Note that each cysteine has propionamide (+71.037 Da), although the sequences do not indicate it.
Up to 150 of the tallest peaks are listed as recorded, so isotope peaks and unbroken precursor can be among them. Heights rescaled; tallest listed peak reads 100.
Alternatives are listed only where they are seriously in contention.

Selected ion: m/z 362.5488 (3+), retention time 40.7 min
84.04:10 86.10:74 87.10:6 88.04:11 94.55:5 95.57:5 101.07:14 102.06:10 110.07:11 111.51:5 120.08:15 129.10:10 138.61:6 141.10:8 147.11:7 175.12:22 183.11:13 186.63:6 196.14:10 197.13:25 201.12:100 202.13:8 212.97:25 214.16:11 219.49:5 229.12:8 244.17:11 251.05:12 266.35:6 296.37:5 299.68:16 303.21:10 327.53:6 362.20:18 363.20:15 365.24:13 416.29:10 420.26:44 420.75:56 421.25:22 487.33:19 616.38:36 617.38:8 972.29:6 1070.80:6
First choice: DLQIEALKR - 99%
PTMs: none | Formula: C47H84N14O15 | Theoretical neutral mass: 1084.6241 Da | Precursor mass error: +0.5 ppm | Intensity explained: 68% | Protein match: Huntingtin-interacting protein 1-related protein (HIP1R, A0AAA9TRR7) | Protein's organism: Bos taurus
Peak labels: 201.12 [a(2)], 86.10 [L/I immonium], 420.75 [y(7)-NH3²⁺], 420.26 [y(7)-H2O²⁺], 616.38 [y(5)], 175.12 [y(1)], 421.25 [y(7)-NH3²⁺ M+1], 487.33 [y(4)], 299.68 [y(5)-H2O²⁺], 101.07 [Q immonium], 365.24 [y(6)²⁺], 88.04 [a(1)], 244.17 [y(4)²⁺], 84.04 [E-H2O immonium], 416.29 [y(3)], 102.06 [E immonium], 303.21 [y(2)], 229.12 [b(2)], 202.13 [a(2) M+1], 617.38 [y(5) M+1], 87.10 [L/I immonium M+1]

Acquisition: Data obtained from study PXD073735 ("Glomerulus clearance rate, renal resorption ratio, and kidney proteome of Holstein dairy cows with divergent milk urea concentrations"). The sample analysed here came from Bos taurus. Proteins were proteolysed with trypsin. The instrument used was Q Exactive HF.